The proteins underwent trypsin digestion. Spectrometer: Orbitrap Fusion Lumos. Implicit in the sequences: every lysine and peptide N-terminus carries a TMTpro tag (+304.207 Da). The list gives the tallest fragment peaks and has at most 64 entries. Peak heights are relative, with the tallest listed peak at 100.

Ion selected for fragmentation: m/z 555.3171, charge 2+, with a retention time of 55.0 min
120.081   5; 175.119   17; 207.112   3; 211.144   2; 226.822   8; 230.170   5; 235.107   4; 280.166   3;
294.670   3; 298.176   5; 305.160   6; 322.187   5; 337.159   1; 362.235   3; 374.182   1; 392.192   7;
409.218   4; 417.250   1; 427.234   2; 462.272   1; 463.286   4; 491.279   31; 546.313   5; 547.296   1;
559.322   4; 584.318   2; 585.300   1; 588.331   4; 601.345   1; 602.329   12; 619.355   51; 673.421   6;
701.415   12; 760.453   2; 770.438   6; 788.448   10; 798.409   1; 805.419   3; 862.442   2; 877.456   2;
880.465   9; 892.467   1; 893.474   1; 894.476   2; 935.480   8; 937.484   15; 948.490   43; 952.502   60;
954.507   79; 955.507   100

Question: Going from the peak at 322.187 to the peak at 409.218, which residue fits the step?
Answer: That is a gap of 87.031, so it matches serine (S) (residue mass 87.032).

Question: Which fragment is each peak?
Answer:
imm(F)	120.081
y1	175.119
internal PLS-18	280.166
internal PLS	298.176
y2-17	305.160
y2	322.187
b1	362.235
y3-17	392.192
y3	409.218
a2	463.286
b2	491.279
precursor-18^2	546.313
b3	588.331
y5-18	601.345
y5-17	602.329
y5	619.355
a4	673.421
b4	701.415
a5	760.453
b5-18	770.438
b5	788.448

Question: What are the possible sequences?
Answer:
1. GEPLSFR: confident, 99%